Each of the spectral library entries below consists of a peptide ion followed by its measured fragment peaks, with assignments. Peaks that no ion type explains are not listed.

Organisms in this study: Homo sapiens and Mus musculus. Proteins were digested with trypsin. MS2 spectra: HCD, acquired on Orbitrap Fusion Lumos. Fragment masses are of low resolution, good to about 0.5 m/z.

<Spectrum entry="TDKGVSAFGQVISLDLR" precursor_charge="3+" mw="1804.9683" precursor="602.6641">
<msms>
<pt Mz="175.13" ab="7" label="y1"/>
<pt Mz="217.10" ab="7" label="b2"/>
<pt Mz="288.25" ab="69" label="y2"/>
<pt Mz="327.12" ab="6" label="b3-H2O"/>
<pt Mz="403.29" ab="14" label="y3"/>
<pt Mz="473.27" ab="6" label="a5"/>
<pt Mz="496.40" ab="6" label="b10++"/>
<pt Mz="516.27" ab="10" label="y4"/>
<pt Mz="585.31" ab="7" label="y5-H2O"/>
<pt Mz="641.34" ab="8" label="b7-H2O"/>
<pt Mz="659.33" ab="39" label="b7"/>
<pt Mz="660.19" ab="10" label="b7 isotope"/>
<pt Mz="716.44" ab="100" label="y6"/>
<pt Mz="717.44" ab="40" label="y6 isotope"/>
<pt Mz="789.41" ab="7" label="b8-NH3"/>
<pt Mz="806.44" ab="18" label="b8"/>
<pt Mz="815.52" ab="38" label="y7"/>
<pt Mz="863.50" ab="10" label="b9"/>
<pt Mz="864.52" ab="6" label="b9 isotope"/>
<pt Mz="943.52" ab="7" label="y8"/>
<pt Mz="991.51" ab="29" label="b10"/>
<pt Mz="992.47" ab="21" label="b10 isotope"/>
<pt Mz="1000.61" ab="8" label="y9"/>
<pt Mz="1001.72" ab="6" label="y9 isotope"/>
<pt Mz="1090.60" ab="13" label="b11"/>
</msms>
</Spectrum>
Chance of being right: 99%

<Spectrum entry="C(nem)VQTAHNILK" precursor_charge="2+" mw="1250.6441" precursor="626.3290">
<msms>
<pt Mz="129.12" ab="51" label="y1-H2O"/>
<pt Mz="147.13" ab="100" label="y1"/>
<pt Mz="201.08" ab="51" label="a1"/>
<pt Mz="260.20" ab="38" label="y2"/>
<pt Mz="300.20" ab="63" label="a2"/>
<pt Mz="328.15" ab="43" label="b2"/>
<pt Mz="440.28" ab="26" label="b7++"/>
<pt Mz="487.31" ab="35" label="y4"/>
<pt Mz="539.24" ab="30" label="b4-H2O"/>
<pt Mz="617.06" ab="35" label="precursor-H2O++"/>
<pt Mz="695.37" ab="63" label="y6"/>
<pt Mz="796.56" ab="70" label="y7"/>
<pt Mz="797.51" ab="29" label="y7 isotope"/>
<pt Mz="879.45" ab="44" label="b7"/>
<pt Mz="924.48" ab="40" label="y8"/>
<pt Mz="992.47" ab="73" label="b8"/>
<pt Mz="993.42" ab="27" label="b8 isotope"/>
<pt Mz="1105.58" ab="33" label="b9"/>
<pt Mz="1106.56" ab="23" label="b9 isotope"/>
</msms>
</Spectrum>
Chance of being right: 99%

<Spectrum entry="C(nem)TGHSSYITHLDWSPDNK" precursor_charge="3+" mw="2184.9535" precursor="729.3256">
<msms>
<pt Mz="147.12" ab="29" label="y1"/>
<pt Mz="159.12" ab="14" label="imm(W)"/>
<pt Mz="261.22" ab="65" label="y2"/>
<pt Mz="302.18" ab="11" label="a2"/>
<pt Mz="369.14" ab="12" label="b3-H2O"/>
<pt Mz="473.27" ab="63" label="y4"/>
<pt Mz="524.20" ab="18" label="b4"/>
<pt Mz="556.57" ab="27" label="y9++"/>
<pt Mz="560.28" ab="15" label="y5"/>
<pt Mz="597.94" ab="30" label="b10-H2O++ or y10-H2O++"/>
<pt Mz="606.89" ab="64" label="y10++ or b10++"/>
<pt Mz="611.40" ab="14" label="b5"/>
<pt Mz="663.40" ab="20" label="y11++ or b11++"/>
<pt Mz="721.14" ab="94" label="b12++"/>
<pt Mz="723.59" ab="29" label="precursor-H2O+++"/>
<pt Mz="746.39" ab="30" label="y6"/>
<pt Mz="747.30" ab="16" label="y6 isotope"/>
<pt Mz="813.83" ab="12" label="b13++"/>
<pt Mz="843.44" ab="37" label="y7-H2O or b7-H2O"/>
<pt Mz="848.48" ab="26" label="b14-H2O++"/>
<pt Mz="857.55" ab="45" label="b14++"/>
<pt Mz="861.41" ab="100" label="y7"/>
<pt Mz="862.32" ab="54" label="y7 isotope"/>
<pt Mz="963.77" ab="48" label="b16++"/>
<pt Mz="974.47" ab="51" label="y8 or b8"/>
<pt Mz="1020.71" ab="14" label="b17++"/>
<pt Mz="1057.46" ab="44" label="b9-H2O"/>
<pt Mz="1058.33" ab="27" label="b9-H2O isotope"/>
<pt Mz="1075.45" ab="33" label="b9"/>
<pt Mz="1076.47" ab="23" label="b9 isotope"/>
<pt Mz="1111.62" ab="13" label="y9"/>
</msms>
</Spectrum>
Chance of being right: 99%